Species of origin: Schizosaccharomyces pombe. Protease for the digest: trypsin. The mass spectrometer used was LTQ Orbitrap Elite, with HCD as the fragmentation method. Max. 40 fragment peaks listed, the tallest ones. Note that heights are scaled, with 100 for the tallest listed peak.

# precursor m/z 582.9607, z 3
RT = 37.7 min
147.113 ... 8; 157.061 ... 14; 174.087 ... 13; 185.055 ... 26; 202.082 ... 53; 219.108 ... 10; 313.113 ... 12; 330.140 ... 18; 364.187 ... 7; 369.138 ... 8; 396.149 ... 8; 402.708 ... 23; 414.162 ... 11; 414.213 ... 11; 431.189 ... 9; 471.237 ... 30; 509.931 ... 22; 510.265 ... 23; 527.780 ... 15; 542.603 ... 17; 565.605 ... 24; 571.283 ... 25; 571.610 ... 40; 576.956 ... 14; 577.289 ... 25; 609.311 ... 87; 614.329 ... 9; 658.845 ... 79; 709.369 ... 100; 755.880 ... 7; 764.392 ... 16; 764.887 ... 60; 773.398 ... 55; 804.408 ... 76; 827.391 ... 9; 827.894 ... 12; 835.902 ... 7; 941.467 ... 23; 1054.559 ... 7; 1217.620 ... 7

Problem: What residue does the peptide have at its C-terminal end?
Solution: Lysine, K.

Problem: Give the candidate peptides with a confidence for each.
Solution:
1. SNQTVYIHPSSSVAEK: confident

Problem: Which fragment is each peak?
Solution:
709.369	y13++
609.311	y11++
658.845	y12++
804.408	y8
764.887	y14-NH3++
773.398	y14++
202.082	b2
471.237	y9++
185.055	b2-NH3
577.289	parent-NH3+++
941.467	y9
402.708	y8++
330.140	b3
764.392	y14-H2O++
527.780	y10++
576.956	parent-H2O+++
174.087	a2
313.113	b3-NH3
414.213	int(YIH)
414.162	b4-NH3
431.189	b4
147.113	y1
1054.559	y10
364.187	int(TVY)
1217.620	y11